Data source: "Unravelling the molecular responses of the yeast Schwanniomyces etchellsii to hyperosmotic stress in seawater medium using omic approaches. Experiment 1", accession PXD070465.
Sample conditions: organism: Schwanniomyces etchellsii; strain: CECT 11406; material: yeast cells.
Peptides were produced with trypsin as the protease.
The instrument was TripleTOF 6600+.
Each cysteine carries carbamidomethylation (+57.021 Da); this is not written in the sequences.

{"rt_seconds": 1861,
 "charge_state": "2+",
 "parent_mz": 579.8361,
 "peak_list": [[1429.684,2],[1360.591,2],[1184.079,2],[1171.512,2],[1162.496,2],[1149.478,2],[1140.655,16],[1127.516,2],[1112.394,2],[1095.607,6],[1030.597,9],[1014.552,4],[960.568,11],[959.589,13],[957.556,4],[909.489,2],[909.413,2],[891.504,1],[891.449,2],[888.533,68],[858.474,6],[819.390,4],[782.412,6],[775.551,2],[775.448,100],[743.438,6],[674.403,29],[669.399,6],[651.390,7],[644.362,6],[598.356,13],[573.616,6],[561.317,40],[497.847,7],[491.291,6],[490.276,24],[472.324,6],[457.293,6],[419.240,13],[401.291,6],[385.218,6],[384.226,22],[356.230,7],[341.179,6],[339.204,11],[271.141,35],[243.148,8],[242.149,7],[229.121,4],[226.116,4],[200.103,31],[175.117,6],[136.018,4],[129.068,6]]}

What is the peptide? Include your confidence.
  GAAALTLAAMLR	high

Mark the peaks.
{"775.45": "y7", "888.53": "y8", "561.32": "y5", "271.14": "b4", "200.10": "b3", "674.40": "y6", "490.28": "y4", "384.23": "b5", "598.36": "b7", "959.59": "y9", "419.24": "y3", "1030.60": "y10", "356.23": "a5", "651.39": "b8-H2O", "129.07": "b2", "175.12": "y1", "669.40": "b8"}